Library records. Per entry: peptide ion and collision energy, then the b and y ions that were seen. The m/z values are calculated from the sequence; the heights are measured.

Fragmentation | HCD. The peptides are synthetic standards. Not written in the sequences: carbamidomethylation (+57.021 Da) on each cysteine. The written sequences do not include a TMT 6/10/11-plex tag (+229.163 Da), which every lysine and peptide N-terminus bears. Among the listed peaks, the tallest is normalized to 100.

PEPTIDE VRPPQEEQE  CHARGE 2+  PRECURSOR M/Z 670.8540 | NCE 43
148.060 50 <y1>,
276.119 20 <y2>,
329.239 100 <b1>,
340.226 61 <b4++>,
404.256 26 <b5++>,
468.777 82 <b6++>,
485.340 59 <b2>,
533.298 88 <b7++>,
597.327 23 <b8++>,
759.316 31 <y6>,
856.368 91 <y7>,
936.546 27 <b6>,
1012.469 22 <y8>

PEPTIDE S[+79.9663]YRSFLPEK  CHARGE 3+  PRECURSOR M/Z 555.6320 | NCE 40
301.689 23 <y3++>,
358.231 1 <y4++>,
358.670 17 <b3++>,
376.276 37 <y1>,
397.169 8 <b1>,
402.186 7 <b4++>,
475.720 10 <b5++>,
505.318 22 <y2>,
532.262 7 <b6++>,
553.332 2 <y7++>,
602.371 100 <y3>,
634.864 13 <y8++>,
862.524 4 <y5>,
949.556 7 <y6>,
1063.517 1 <b6>

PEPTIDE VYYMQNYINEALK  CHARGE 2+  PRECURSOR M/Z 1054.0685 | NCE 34
329.239 75 <b1>,
376.276 100 <y1>,
489.360 38 <y2>,
492.302 51 <b2>,
560.397 44 <y3>,
655.365 45 <b3>,
689.440 14 <y4>,
786.406 38 <b4>,
803.482 41 <y5>,
914.464 24 <b5>,
916.567 21 <y6>,
1028.507 37 <b6>,
1079.630 18 <y7>,
1191.571 22 <b7>,
1193.673 14 <y8>,
1304.655 15 <b8>,
1321.731 14 <y9>,
1452.772 13 <y10>

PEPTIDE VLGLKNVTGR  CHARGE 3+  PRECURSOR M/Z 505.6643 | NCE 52
175.119 98 <y1>,
232.140 28 <y2>,
329.239 100 <b1>,
333.188 25 <y3>,
432.257 16 <y4>,
442.323 37 <b2>,
452.282 3 <y6++>,
485.347 30 <b5++>,
499.344 89 <b3>,
537.335 7 <y8++>,
542.368 18 <b6++>,
546.299 14 <y5>,
591.902 1 <b7++>,
593.877 4 <y9++>,
612.428 21 <b4>,
903.557 2 <y6>,
1073.663 2 <y8>,
1186.747 4 <y9>

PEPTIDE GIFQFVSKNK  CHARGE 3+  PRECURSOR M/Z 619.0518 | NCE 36
287.192 67 <b1>,
376.276 67 <y1>,
400.276 100 <b2>,
467.808 67 <y4++>,
490.319 67 <y2>,
517.342 33 <y5++>,
547.344 67 <b3>,
590.876 33 <y6++>,
654.906 33 <y7++>,
675.403 100 <b4>,
683.418 33 <b8++>,
728.440 100 <y8++>,
740.440 33 <b9++>,
822.471 67 <b5>,
921.540 33 <b6>,
934.609 67 <y4>

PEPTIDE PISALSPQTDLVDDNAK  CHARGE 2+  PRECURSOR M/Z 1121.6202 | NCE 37
327.223 7 <b1>,
376.276 55 <y1>,
440.307 54 <b2>,
447.313 27 <y2>,
527.339 100 <b3>,
561.356 54 <y3>,
598.376 95 <b4>,
676.383 32 <y4>,
711.460 59 <b5>,
791.410 24 <y5>,
798.492 47 <b6>,
890.478 11 <y6>,
1003.562 14 <y7>,
1023.604 4 <b8>,
1118.589 6 <y8>,
1219.637 6 <y9>,
1239.678 12 <b10>,
1352.762 3 <b11>,
1444.748 12 <y11>,
1531.780 3 <y12>

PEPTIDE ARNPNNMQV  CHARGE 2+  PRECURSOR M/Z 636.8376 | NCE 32
118.086 2 <y1>,
246.145 11 <y2>,
377.185 4 <y3>,
391.727 6 <b5++>,
448.749 29 <b6++>,
457.308 7 <b2>,
514.269 36 <b7++>,
571.351 12 <b3>,
578.298 100 <b8++>,
702.324 8 <y6>,
782.447 5 <b5>,
896.490 8 <b6>,
972.468 3 <y8>,
1027.531 16 <b7>

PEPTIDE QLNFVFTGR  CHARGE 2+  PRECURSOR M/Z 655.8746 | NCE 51
175.119 45 <y1>,
232.140 14 <y2>,
333.188 9 <y3>,
358.229 85 <b1>,
471.313 44 <b2>,
480.257 7 <y4>,
579.325 4 <y5>,
585.356 100 <b3>,
726.393 3 <y6>,
732.424 19 <b4>,
831.493 2 <b5>,
840.436 2 <y7>,
953.520 2 <y8>

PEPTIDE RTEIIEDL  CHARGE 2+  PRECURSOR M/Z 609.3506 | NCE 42
132.102 49 <y1>,
247.129 30 <y2>,
365.226 60 <b4++>,
376.171 2 <y3>,
386.271 16 <b1>,
421.768 49 <b5++>,
486.290 65 <b6++>,
487.319 5 <b2>,
543.803 100 <b7++>,
616.362 72 <b3>,
729.446 56 <b4>,
842.530 14 <b5>,
971.572 12 <b6>,
1086.599 7 <b7>

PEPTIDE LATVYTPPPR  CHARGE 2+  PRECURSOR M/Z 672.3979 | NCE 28
175.119 22 <y1>,
272.172 8 <y2>,
343.254 100 <b1>,
369.224 8 <y3>,
414.291 55 <b2>,
466.277 98 <y4>,
515.339 42 <b3>,
567.325 18 <y5>,
614.407 47 <b4>,
730.388 36 <y6>,
777.471 39 <b5>,
829.457 24 <y7>,
878.518 93 <b6>,
930.504 32 <y8>,
975.571 3 <b7>,
1001.541 69 <y9>